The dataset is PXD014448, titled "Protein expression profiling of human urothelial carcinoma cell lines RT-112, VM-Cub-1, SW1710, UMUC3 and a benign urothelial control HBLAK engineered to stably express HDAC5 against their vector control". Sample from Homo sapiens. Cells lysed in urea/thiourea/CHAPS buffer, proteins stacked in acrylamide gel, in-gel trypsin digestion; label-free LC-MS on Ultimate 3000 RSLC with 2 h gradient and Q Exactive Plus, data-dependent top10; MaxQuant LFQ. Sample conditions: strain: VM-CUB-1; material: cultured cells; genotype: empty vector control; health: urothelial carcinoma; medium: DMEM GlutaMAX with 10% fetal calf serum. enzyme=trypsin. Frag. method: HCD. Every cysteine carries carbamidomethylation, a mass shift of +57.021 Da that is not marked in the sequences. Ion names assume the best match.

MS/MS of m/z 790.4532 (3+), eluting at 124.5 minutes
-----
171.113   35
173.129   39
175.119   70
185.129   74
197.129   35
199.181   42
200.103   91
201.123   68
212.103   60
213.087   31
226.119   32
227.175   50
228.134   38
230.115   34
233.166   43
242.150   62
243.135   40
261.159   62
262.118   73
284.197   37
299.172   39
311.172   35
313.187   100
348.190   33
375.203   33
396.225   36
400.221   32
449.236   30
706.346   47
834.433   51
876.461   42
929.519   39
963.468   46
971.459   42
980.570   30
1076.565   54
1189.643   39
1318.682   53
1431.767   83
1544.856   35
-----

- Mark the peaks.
  313.187 -> b3 | 1431.767 -> y12 | 185.129 -> b2 | 261.159 -> y2 | 1076.565 -> y9 | 1318.682 -> y11 | 834.433 -> y7 | 706.346 -> y6 | 963.468 -> y8 | 1189.643 -> y10 | 299.172 -> VAQ internal | 396.225 -> b4-H2O | 1544.856 -> y13 | 348.190 -> y3 | 400.221 -> QTVA internal | 449.236 -> y4

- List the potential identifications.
  ALQTVAQLILELIEKQETSNK
Certainty: 90%
Not ruled out: none close

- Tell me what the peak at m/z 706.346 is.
  The ion at m/z 706.346 is y6, corresponding to the last 6 residues (QETSNK), charge 1+.